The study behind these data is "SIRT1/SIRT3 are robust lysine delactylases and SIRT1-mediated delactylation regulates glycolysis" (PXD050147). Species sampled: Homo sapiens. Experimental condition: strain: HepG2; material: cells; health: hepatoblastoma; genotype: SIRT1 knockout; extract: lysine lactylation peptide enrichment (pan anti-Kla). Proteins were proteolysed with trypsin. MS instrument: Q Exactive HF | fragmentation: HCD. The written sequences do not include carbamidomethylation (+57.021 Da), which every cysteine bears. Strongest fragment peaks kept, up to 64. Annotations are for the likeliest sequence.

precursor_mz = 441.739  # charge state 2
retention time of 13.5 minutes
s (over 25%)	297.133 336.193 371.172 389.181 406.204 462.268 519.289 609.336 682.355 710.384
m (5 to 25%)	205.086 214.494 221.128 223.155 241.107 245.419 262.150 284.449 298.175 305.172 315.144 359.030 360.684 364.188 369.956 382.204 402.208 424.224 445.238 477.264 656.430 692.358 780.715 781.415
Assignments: 262.150 (y2+); 462.268 (y3+); 609.336 (y4+); 305.172 (y4++); 710.384 (y5+); 781.415 (y6+); 445.238 (y3-NH3+); 382.204 (y6-H2O++)
Top hit: TATFK[+72.0211]SR
Reliability: fair, 75%
Runners-up: none of these, speculative, 25%
Neutral mass: 881.463 Da